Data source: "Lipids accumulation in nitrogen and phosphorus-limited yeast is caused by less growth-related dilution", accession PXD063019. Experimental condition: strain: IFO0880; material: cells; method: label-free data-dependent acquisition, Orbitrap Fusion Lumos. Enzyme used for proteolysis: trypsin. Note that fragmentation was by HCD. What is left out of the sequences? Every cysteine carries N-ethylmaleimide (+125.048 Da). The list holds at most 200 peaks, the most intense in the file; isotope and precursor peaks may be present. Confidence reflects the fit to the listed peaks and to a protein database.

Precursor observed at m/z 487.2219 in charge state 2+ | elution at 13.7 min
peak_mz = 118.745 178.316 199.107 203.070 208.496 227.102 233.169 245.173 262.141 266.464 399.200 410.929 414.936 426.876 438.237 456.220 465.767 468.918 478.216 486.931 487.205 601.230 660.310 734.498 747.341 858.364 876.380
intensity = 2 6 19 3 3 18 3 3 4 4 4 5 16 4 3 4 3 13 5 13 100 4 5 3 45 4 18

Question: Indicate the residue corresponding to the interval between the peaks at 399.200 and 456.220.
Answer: Here the gap is 57.020, a match for glycine (G) with its residue mass of 57.021.

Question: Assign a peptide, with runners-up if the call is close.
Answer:
1) PESGFGHDK - secure

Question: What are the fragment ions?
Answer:
* 199.107 = a2
* 227.102 = b2
* 262.141 = y2
* 399.200 = y3
* 456.220 = y4
* 478.216 = precursor-H2O 2+
* 660.310 = y6
* 747.341 = y7
* 858.364 = y8-H2O
* 876.380 = y8

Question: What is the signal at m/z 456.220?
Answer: m/z: 456.220 | Ion: y4 | Description: the last 4 residues (GHDK), charge 1+